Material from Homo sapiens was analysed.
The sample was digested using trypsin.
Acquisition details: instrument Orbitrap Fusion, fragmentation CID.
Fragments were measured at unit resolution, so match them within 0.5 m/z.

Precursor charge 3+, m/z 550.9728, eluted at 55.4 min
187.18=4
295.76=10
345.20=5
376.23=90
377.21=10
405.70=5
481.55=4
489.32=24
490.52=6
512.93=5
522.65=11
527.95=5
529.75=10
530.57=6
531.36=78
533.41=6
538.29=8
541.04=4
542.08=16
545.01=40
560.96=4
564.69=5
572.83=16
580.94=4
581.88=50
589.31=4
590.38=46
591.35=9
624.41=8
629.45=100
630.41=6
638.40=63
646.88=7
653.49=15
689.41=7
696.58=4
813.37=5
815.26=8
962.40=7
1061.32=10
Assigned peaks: y3++ at 295.76, y4++ at 345.20, y1 at 376.23, y1 iso1 at 377.21, b8++ at 481.55, y2 at 489.32, y2 iso1 at 490.52, b9-H2O++ or b9-NH3++ at 522.65, b9++ at 531.36, prec-H2O+++ at 545.01, b10-H2O++ at 572.83, b10++ at 581.88, y3 at 590.38, y3 iso1 at 591.35, b11-H2O++ at 629.45, b11++ at 638.40, y4 at 689.41, b7 at 815.26, b8 at 962.40, b9 at 1061.32
Peptide: RTNAENEFVTIK[TMT6plex] (0.85)
Modifications: a TMT 6/10/11-plex tag on K12
Theoretical neutral mass: 1649.8940 Da
Error: +1.6 ppm
Cleavages seen: 5 of 11
From protein: Keratin, type II cytoskeletal 1 (KRT1, P04264)
Protein positions: 277-288
Taxon: Homo sapiens
Measured neutral mass: 1649.897 Da
Order not shown by the fragments: R1-E7